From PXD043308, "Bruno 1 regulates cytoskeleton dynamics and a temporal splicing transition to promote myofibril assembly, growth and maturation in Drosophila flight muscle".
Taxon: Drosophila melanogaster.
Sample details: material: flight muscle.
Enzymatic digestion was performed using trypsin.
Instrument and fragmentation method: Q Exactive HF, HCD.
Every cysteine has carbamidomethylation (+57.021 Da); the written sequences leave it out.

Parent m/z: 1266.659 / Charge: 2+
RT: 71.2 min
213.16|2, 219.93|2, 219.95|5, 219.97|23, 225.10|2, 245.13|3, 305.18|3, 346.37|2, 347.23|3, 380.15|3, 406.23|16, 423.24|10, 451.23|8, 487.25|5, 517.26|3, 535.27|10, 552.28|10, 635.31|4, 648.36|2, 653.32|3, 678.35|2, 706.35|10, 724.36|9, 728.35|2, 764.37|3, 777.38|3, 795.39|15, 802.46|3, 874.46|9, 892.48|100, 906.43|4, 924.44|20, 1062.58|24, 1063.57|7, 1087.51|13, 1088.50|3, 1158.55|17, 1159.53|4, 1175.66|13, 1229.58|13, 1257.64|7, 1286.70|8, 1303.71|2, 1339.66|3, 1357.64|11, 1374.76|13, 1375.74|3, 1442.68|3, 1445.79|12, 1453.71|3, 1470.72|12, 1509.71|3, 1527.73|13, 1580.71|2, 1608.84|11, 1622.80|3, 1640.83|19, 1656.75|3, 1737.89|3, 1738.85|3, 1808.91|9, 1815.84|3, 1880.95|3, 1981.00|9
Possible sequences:
#1 VVDHTTAAEYAAQLGIPFLETSAK - 99%
Calculated monoisotopic mass: 2531.2908 Da | Explained intensity: 85% | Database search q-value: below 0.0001 | Protein: FI01544p (Rab1, O18332) | Order not fixed by the main ion series: V1-H4, S22-K24
Matched peaks:
245.13 internal-PF
305.18 y3
406.23 y4
423.24 a4
451.23 b4
487.25 internal-PFLE
517.26 y5-H2O
535.27 y5
552.28 b5
635.31 b6-H2O
648.36 y6
653.32 b6
706.35 b7-H2O
724.36 b7
764.37 b15++
777.38 b8-H2O
795.39 b8
874.46 y8-H2O
892.48 y8
906.43 b9-H2O
924.44 b9
1062.58 y10
1087.51 b10
1158.55 b11
1175.66 y11
1229.58 b12
1257.64 parent-H2O++
1286.70 y12-NH3
1303.71 y12
1357.64 b13
1374.76 y13
1445.79 y14
1453.71 b14-NH3
1470.72 b14
1509.71 b15-H2O
1527.73 b15
1608.84 y15
1622.80 b16-H2O
1640.83 b16
1737.89 b17
1808.91 y17
1981.00 y19